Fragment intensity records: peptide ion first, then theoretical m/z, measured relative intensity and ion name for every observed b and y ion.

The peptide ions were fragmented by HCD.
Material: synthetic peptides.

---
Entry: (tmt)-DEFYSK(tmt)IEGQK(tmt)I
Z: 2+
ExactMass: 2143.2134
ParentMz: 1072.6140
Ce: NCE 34
mz_array: [345.197, 474.240, 489.360, 617.418, 621.308, 674.440, 735.898, 784.371, 803.482, 835.998, 871.404, 900.519, 916.567, 1007.067, 1228.661, 1273.824, 1341.745, 1360.856, 1470.788]
intensity_array: [55, 69, 54, 21, 35, 100, 28, 37, 53, 39, 15, 96, 34, 75, 34, 15, 21, 13, 41]
ion: ["b1", "b2", "y2", "y3", "b3", "y4", "b8++", "b4", "y5", "y10++", "b5", "y11++", "y6", "b11++", "b6", "y7", "b7", "y8", "b8"]

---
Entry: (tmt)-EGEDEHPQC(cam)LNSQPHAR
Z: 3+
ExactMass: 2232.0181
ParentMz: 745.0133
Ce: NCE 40
mz_array: [175.119, 246.156, 359.213, 416.234, 463.706, 480.268, 545.277, 576.262, 608.326, 660.304, 695.358, 789.346, 809.401, 922.485, 926.405, 1082.516, 1210.575, 1307.627]
intensity_array: [31, 8, 8, 5, 10, 36, 13, 5, 9, 100, 13, 82, 22, 19, 15, 32, 7, 26]
ion: ["y1", "y2", "b1", "b2", "b6++", "y4", "b3", "b8++", "y5", "b4", "y6", "b5", "y7", "y8", "b6", "y9", "y10", "y11"]

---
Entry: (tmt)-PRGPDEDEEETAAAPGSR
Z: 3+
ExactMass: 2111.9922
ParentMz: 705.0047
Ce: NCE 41
mz_array: [175.119, 208.616, 242.166, 244.135, 262.151, 270.676, 319.172, 376.716, 416.225, 441.238, 483.324, 487.262, 498.751, 558.299, 563.272, 627.794, 629.337, 637.398, 692.315, 730.384, 742.839, 752.425, 778.357, 813.876, 849.394, 859.427, 881.468, 969.948, 988.469, 996.495, 1117.512, 1125.537, 1232.539, 1254.580, 1361.582, 1383.623]
intensity_array: [23, 8, 8, 4, 2, 4, 5, 68, 61, 14, 7, 31, 100, 51, 31, 43, 52, 2, 50, 48, 28, 18, 17, 9, 3, 33, 5, 8, 15, 22, 23, 11, 8, 10, 12, 7]
ion: ["y1", "y4++", "b2++", "y5++", "y2", "b3++", "y3", "b5++", "y4", "b6++", "b2", "y5", "b7++", "y6", "b8++", "b9++", "y7", "b4", "b10++", "y8", "b11++", "b5", "b12++", "b13++", "b14++", "y9", "b6", "b17++", "y10", "b7", "y11", "b8", "y12", "b9", "y13", "b10"]

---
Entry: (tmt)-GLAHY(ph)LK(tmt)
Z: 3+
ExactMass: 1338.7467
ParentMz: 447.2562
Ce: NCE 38
mz_array: [287.192, 304.690, 376.276, 400.276, 426.204, 435.228, 470.746, 471.313, 482.746, 489.360, 608.372, 732.389, 869.448]
intensity_array: [7, 35, 37, 33, 16, 15, 3, 100, 1, 43, 12, 19, 1]
ion: ["b1", "b4++", "y1", "b2", "b5++", "y4++", "y5++", "b3", "b6++", "y2", "b4", "y3", "y4"]

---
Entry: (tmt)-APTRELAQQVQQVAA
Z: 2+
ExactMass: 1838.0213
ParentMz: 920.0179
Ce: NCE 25
mz_array: [301.207, 388.219, 516.278, 612.849, 662.383, 726.412, 743.405, 769.918, 784.451, 790.441, 839.976, 871.463, 875.494, 897.536, 968.573, 1096.631, 1224.690, 1323.758, 1451.817, 1538.828]
intensity_array: [8, 3, 3, 2, 5, 12, 1, 1, 1, 57, 100, 1, 68, 2, 3, 3, 2, 6, 4, 4]
ion: ["b1", "y4", "y5", "b9++", "b10++", "b11++", "y7", "y14++", "b5", "b12++", "b13++", "y8", "b14++", "b6", "b7", "b8", "b9", "b10", "b11", "y14"]

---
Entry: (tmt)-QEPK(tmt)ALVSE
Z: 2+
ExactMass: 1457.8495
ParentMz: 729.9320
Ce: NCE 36
mz_array: [148.060, 235.092, 358.229, 471.295, 487.271, 506.813, 563.355, 612.889, 656.405, 875.540, 941.582, 972.593, 1012.619, 1101.635, 1125.703]
intensity_array: [2, 8, 42, 20, 63, 56, 100, 55, 14, 5, 8, 58, 3, 12, 3]
ion: ["y1", "y2", "b1", "b4++", "b2", "b5++", "b6++", "b7++", "b8++", "y6", "b4", "y7", "b5", "y8", "b6"]

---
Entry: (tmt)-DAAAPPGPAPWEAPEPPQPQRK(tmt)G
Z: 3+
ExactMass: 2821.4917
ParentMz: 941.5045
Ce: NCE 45
mz_array: [345.197, 407.758, 416.234, 433.297, 471.788, 487.271, 520.314, 558.308, 568.841, 589.398, 655.361, 681.888, 809.435, 814.510, 942.568, 977.525, 1039.621, 1136.674, 1362.769, 1433.806]
intensity_array: [52, 3, 71, 9, 1, 100, 6, 96, 14, 2, 8, 1, 13, 7, 1, 2, 4, 20, 4, 2]
ion: ["b1", "y5++", "b2", "y2", "y6++", "b3", "y7++", "b4", "y8++", "y3", "b5", "y10++", "b7", "y5", "y6", "b9", "y7", "y8", "y10", "y11"]

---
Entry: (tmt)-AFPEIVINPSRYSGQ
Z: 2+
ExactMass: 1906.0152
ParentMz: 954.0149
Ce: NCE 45
mz_array: [147.076, 204.098, 291.130, 301.207, 448.276, 545.328, 610.294, 674.371, 697.326, 787.455, 794.379, 886.524, 908.422, 1021.506, 1120.575, 1233.659, 1459.754]
intensity_array: [6, 5, 2, 100, 35, 1, 3, 30, 2, 16, 8, 8, 3, 3, 2, 2, 2]
ion: ["y1", "y2", "y3", "b1", "b2", "b3", "y5", "b4", "y6", "b5", "y7", "b6", "y8", "y9", "y10", "y11", "y13"]

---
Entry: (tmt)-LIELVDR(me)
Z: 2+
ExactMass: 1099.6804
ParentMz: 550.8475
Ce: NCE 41
mz_array: [189.135, 304.162, 343.254, 403.230, 456.338, 516.314, 585.381, 645.357, 698.465, 758.441, 797.533, 912.560]
intensity_array: [100, 4, 33, 3, 16, 13, 45, 8, 26, 14, 4, 9]
ion: ["y1", "y2", "b1", "y3", "b2", "y4", "b3", "y5", "b4", "y6", "b5", "b6"]

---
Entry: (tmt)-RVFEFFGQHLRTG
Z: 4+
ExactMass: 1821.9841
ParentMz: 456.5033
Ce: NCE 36
mz_array: [177.087, 193.639, 292.169, 316.708, 333.188, 381.229, 384.709, 386.271, 446.272, 454.763, 458.243, 459.914, 528.297, 531.778, 556.808, 583.331, 620.837, 689.367, 711.390, 761.451, 768.411, 908.519, 915.480, 1055.588, 1112.609]
intensity_array: [4, 6, 42, 5, 27, 53, 4, 2, 100, 64, 5, 3, 27, 3, 54, 52, 37, 2, 4, 7, 8, 5, 2, 1, 6]
ion: ["y2", "b1++", "y5++", "b3++", "y3", "b4++", "y7++", "b1", "y4", "b5++", "y8++", "b9+++", "b6++", "y9++", "b7++", "y5", "b8++", "b9++", "y6", "b4", "y7", "b5", "y8", "b6", "b7"]